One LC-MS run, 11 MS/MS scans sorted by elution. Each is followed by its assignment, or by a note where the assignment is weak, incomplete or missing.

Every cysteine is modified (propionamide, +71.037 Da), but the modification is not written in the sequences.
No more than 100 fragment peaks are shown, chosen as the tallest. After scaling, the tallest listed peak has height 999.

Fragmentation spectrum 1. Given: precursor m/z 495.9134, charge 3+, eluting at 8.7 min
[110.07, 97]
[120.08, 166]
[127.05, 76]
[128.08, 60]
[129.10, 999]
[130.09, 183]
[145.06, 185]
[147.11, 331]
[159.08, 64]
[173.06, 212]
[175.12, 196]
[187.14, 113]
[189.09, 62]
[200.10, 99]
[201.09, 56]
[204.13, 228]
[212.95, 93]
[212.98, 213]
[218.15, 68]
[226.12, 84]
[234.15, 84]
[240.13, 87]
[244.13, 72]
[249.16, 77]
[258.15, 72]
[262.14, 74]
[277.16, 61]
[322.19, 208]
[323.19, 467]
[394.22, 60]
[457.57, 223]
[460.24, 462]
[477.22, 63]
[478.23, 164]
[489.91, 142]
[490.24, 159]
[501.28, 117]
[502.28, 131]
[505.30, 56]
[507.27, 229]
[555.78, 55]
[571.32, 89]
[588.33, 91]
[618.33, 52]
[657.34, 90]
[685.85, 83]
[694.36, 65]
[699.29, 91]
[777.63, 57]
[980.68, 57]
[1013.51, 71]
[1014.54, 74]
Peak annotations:
| m/z | ion |
|---|---|
| 129.10 | y1-H2O |
| 460.24 | y4 |
| 147.11 | y1 |
| 507.27 | y9++ |
| 457.57 | y13+++ |
| 173.06 | b2 |
| 145.06 | a2 |
| 130.09 | y1-NH3 |
| 490.24 | p-NH3+++ |
| 489.91 | p-H2O+++ |
| 699.29 | b7 |
| 588.33 | y5 |
| 657.34 | y12++ |
| 571.32 | y10++ |
| 685.85 | y13++ |
| 258.15 | y2-H2O |
| 1013.51 | y9 |
| 394.22 | y7++ |
Best hit: DGGDKPEAQKPSEK 90%

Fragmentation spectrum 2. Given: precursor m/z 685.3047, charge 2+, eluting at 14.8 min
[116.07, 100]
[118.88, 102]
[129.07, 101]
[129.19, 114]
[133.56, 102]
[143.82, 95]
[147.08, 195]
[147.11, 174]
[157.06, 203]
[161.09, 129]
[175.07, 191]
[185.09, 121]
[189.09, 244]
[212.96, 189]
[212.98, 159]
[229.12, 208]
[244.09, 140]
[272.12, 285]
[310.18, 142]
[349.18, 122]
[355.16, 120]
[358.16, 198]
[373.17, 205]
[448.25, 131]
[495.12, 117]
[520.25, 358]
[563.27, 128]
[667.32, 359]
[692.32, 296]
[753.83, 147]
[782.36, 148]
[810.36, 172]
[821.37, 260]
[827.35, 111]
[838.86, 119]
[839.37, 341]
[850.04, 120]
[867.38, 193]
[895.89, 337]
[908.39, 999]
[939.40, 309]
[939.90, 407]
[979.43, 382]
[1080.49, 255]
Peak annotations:
| m/z | ion |
|---|---|
| 908.39 | y8 |
| 979.43 | y9 |
| 692.32 | y6 |
| 272.12 | b3-H2O |
| 821.37 | y7 |
| 1080.49 | y10 |
| 189.09 | b2 |
| 373.17 | b4-H2O |
| 448.25 | y4 |
| 161.09 | a2 |
| 563.27 | y5 |
| 349.18 | y3 |
Best hit: STTTASEEDVSSR 99%

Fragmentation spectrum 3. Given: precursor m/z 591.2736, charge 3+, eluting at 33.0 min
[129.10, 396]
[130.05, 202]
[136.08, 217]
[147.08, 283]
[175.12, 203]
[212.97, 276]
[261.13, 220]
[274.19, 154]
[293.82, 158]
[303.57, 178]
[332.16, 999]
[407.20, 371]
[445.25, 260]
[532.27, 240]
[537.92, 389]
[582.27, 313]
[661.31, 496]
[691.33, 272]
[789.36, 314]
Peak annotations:
| m/z | ion |
|---|---|
| 661.31 | y5 |
| 789.36 | y6 |
| 532.27 | y4 |
| 175.12 | y1 |
| 274.19 | y2 |
Best hit: ENTPNEANLQEEEVR 90%

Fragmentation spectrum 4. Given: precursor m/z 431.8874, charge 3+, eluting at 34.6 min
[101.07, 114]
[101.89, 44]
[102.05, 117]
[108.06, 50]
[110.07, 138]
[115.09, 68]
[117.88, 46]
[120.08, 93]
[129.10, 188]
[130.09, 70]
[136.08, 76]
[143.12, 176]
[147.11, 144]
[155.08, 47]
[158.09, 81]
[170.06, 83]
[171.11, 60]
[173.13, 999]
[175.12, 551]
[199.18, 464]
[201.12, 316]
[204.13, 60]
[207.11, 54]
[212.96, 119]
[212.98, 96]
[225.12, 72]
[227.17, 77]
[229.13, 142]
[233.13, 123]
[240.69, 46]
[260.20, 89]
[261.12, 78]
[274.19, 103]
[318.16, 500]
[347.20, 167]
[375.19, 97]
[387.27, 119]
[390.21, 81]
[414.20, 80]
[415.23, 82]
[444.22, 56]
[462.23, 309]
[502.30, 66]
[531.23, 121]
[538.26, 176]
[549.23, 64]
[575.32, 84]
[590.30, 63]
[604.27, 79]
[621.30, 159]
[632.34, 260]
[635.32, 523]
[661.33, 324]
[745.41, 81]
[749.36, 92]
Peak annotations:
| m/z | ion |
|---|---|
| 175.12 | y1 |
| 462.23 | y4 |
| 632.34 | y6 |
| 347.20 | y3 |
| 229.13 | y2-NH3 |
| 531.23 | b5-H2O |
| 101.07 | a1 |
| 575.32 | y5 |
| 158.09 | y1-NH3 |
| 745.41 | y7 |
| 549.23 | b5 |
| 444.22 | y4-H2O |
Best hit: QTM[Oxidation]TALGIDTAR 99%

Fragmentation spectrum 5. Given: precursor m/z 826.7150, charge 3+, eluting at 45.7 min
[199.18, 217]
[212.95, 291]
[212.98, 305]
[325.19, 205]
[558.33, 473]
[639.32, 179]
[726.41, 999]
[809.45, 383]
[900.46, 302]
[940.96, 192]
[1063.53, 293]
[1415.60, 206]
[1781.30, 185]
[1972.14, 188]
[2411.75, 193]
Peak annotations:
| m/z | ion |
|---|---|
| 726.41 | y7 |
| 558.33 | y5 |
| 900.46 | y8 |
| 1063.53 | y9 |
| 199.18 | a2 |
| 1415.60 | b15 |
| 325.19 | internal PQV |
Best hit: LLEGDEGPNTGGM[Oxidation]GAYCPAPQVSK 60%

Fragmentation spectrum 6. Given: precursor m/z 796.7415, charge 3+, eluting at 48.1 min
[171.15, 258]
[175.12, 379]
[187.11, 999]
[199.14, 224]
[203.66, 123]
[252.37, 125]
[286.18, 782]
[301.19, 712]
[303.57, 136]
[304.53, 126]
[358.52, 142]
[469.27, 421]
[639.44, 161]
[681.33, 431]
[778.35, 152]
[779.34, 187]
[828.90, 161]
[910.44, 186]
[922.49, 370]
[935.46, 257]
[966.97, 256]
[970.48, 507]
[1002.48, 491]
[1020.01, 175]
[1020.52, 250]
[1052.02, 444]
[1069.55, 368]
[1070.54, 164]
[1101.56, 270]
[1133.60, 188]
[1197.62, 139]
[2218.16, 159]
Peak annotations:
| m/z | ion |
|---|---|
| 187.11 | b2 |
| 286.18 | b3 |
| 301.19 | y3 |
| 1002.48 | y18++ |
| 1052.02 | y19++ |
| 469.27 | y5 |
| 922.49 | y9 |
| 1069.55 | y10 |
| 1101.56 | y20++ |
| 171.15 | internal VV-CO |
| 966.97 | y17++ |
| 1020.52 | y19-CH4SO++ iso1 |
| 199.14 | internal VV |
| 1020.01 | y19-CH4SO++ |
| 1197.62 | y11 |
Best hit: SVVVANYEESIKM[Oxidation]PINEPAPGK 90%

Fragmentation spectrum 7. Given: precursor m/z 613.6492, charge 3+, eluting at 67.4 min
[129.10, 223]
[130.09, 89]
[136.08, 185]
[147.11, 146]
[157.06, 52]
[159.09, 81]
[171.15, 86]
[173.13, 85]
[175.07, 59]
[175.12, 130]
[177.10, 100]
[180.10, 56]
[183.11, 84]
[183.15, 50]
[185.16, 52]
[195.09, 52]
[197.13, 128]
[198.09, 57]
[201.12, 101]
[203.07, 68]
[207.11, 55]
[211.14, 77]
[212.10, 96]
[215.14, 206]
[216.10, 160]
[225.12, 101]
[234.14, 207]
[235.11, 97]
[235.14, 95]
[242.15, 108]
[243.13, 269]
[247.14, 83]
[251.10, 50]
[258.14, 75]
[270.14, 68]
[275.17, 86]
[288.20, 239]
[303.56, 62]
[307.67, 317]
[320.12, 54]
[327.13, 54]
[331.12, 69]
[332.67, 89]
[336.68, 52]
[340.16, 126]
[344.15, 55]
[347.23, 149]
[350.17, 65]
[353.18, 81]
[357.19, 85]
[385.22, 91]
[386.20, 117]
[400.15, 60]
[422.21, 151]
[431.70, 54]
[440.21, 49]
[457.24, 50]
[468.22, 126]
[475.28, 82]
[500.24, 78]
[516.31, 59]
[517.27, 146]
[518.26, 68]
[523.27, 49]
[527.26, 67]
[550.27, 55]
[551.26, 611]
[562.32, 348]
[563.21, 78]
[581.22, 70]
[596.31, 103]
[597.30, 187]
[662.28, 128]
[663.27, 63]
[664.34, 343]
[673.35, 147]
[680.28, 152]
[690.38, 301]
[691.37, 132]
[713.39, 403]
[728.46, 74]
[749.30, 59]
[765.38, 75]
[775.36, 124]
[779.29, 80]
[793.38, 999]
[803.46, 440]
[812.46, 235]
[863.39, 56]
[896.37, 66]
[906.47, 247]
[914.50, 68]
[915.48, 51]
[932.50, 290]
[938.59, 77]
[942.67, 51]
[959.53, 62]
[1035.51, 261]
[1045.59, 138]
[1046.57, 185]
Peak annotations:
| m/z | ion |
|---|---|
| 713.39 | y6 |
| 307.67 | y5++ |
| 812.46 | y7 |
| 129.10 | y1-H2O |
| 597.30 | y5-NH3 |
| 136.08 | imm. Y |
| 1046.57 | y9 |
| 680.28 | b6 |
| 147.11 | y1 |
| 517.27 | y4 |
| 662.28 | b6-H2O |
| 468.22 | internal PNQQ |
| 340.16 | internal PNQ |
| 775.36 | b7-H2O |
| 386.20 | y3-NH3 |
| 385.22 | y3-H2O |
| 130.09 | y1-NH3 |
| 275.17 | y2 |
| 563.21 | b5-H2O |
| 258.14 | y2-NH3 |
| 581.22 | b5 |
| 331.12 | b3 |
| 203.07 | b2 |
| 350.17 | internal SYV |
| 663.27 | b6-NH3 |
| 959.53 | y8 |
| 400.15 | b4-H2O |
| 175.07 | a2 |
Best hit: SDQSYVISFVVPNQQK 99%

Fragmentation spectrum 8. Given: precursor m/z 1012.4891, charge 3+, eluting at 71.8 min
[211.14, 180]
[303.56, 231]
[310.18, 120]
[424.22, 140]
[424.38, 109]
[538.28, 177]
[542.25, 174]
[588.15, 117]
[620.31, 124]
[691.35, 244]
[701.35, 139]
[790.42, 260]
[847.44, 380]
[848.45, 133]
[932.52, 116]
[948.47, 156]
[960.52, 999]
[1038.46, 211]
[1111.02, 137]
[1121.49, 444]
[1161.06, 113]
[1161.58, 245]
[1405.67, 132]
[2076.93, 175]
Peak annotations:
| m/z | ion |
|---|---|
| 960.52 | b11 |
| 1121.49 | y8 |
| 847.44 | b10 |
| 790.42 | b9 |
| 691.35 | b8 |
| 1038.46 | y17++ |
| 211.14 | internal IP |
| 538.28 | y4 |
| 424.22 | b10++ |
| 701.35 | y5 |
| 620.31 | b7 |
| 310.18 | y2 |
Best hit: HVSPAGAAVGIPLSEDEANVCM[Oxidation]VYDLYK 90%

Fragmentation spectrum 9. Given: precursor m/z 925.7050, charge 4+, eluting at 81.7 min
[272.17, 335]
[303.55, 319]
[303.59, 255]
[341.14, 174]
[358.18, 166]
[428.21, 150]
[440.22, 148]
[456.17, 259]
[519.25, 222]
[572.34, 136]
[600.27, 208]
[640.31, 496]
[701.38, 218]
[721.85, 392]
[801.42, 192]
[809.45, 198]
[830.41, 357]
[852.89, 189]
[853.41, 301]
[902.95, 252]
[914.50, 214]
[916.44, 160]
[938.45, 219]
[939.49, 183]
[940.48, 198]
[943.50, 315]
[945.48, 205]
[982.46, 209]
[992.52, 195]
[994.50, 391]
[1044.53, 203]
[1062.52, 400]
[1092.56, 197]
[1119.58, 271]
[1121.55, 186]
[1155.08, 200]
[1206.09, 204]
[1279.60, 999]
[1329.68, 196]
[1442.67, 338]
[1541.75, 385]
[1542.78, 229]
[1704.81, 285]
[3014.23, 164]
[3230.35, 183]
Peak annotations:
| m/z | ion |
|---|---|
| 1279.60 | y10 |
| 640.31 | y10++ |
| 721.85 | y11++ |
| 994.50 | y16++ |
| 1541.75 | y12 |
| 1442.67 | y11 |
| 1704.81 | y13 |
| 456.17 | b4 |
| 600.27 | b10++ |
| 809.45 | y6 |
| 1092.56 | y18++ |
| 852.89 | y13++ |
| 341.14 | b3 |
| 358.18 | internal PIM[Oxidation] |
Best hit: DPQDPIM[Oxidation]KEEIFGPVLAVYVYPDEEYKETLR 90%

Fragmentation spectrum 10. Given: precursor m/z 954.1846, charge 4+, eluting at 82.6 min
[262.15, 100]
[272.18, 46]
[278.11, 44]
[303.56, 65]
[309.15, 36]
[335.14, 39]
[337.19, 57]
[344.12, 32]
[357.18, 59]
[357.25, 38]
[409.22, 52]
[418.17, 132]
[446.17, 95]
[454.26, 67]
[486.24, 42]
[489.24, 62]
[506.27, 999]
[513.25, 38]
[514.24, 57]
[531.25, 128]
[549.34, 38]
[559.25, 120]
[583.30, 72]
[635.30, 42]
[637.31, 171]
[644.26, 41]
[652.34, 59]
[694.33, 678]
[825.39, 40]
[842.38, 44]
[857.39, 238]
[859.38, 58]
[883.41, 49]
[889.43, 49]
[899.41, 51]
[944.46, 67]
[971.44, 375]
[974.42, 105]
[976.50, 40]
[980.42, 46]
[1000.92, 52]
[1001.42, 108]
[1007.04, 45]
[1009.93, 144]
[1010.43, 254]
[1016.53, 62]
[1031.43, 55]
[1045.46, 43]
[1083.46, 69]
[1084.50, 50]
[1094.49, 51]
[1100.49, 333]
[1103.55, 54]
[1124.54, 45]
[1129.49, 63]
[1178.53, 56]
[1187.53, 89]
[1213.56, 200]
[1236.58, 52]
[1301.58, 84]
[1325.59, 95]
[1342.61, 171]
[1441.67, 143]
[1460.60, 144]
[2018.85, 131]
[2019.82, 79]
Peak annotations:
| m/z | ion |
|---|---|
| 506.27 | y4 |
| 694.33 | y6 |
| 971.44 | y8 |
| 1100.49 | y9 |
| 1010.43 | b18++ iso1 |
| 857.39 | y7 |
| 1213.56 | y10 |
| 1342.61 | y11 |
| 637.31 | y5 |
| 1009.93 | b18++ |
| 1441.67 | y12 |
| 418.17 | a4 |
| 2018.85 | b18 |
| 531.25 | a5 |
| 559.25 | b5 |
| 1001.42 | b18-NH3++ |
| 974.42 | b17++ |
| 262.15 | y2 |
| 1325.59 | y11-NH3 |
| 446.17 | b4 |
| 1083.46 | y9-NH3 |
| 489.24 | y4-NH3 |
| 357.18 | internal LEN |
| 1178.53 | b22-NH3++ |
| 1000.92 | b18-H2O++ |
| 409.22 | y3 |
| 889.43 | y16-H2O++ |
| 278.11 | internal NY |
| 335.14 | internal NYG |
Best hit: GSDWLGDQDAIHYMTEQAPASVVELENYGMPFSR 90%

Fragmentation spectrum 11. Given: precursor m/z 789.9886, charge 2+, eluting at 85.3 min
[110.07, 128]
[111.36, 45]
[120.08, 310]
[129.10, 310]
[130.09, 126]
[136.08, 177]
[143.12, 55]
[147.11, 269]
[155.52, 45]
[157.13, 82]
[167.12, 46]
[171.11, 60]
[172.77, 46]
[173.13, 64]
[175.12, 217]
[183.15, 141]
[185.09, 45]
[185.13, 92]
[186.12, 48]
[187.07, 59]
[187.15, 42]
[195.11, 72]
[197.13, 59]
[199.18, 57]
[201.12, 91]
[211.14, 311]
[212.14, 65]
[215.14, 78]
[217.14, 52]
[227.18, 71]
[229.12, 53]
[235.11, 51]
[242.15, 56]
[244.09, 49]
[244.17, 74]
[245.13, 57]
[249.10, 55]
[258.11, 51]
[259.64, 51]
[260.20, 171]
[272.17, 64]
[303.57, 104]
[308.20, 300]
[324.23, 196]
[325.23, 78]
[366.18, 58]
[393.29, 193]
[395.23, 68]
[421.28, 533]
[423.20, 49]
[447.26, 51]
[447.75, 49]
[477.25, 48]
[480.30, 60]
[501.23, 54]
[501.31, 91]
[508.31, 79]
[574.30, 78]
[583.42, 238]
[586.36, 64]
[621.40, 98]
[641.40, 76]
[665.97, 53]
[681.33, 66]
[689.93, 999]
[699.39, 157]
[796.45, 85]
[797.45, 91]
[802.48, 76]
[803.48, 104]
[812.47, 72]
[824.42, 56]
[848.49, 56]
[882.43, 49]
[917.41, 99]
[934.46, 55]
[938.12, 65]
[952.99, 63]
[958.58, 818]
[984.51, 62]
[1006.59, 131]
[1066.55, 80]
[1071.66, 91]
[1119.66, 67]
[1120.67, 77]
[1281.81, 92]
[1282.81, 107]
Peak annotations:
| m/z | ion |
|---|---|
| 689.93 | y12++ |
| 958.58 | y8 |
| 421.28 | internal PPLI |
| 129.10 | y1-H2O |
| 120.08 | imm. F |
| 308.20 | internal PPL |
| 147.11 | y1 |
| 583.42 | y5 |
| 324.23 | internal PLI |
| 260.20 | y2 |
| 699.39 | internal PLIPFM |
| 130.09 | y1-NH3 |
| 1282.81 | y11 iso1 |
| 621.40 | b6 |
| 1281.81 | y11 |
| 1071.66 | y9 |
| 201.12 | b2 |
| 508.31 | b5 |
| 641.40 | y11++ |
| 395.23 | b4 |
| 173.13 | a2 |
Best hit: LSPPLIPFMPLLLK 99%

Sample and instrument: Sample: Bos taurus. The sample: strain: German Holstein; material: kidney cortex and medulla; medium: total mixed ration, 15% crude protein. The proteins had been digested by trypsin. MS/MS acquired on Q Exactive HF.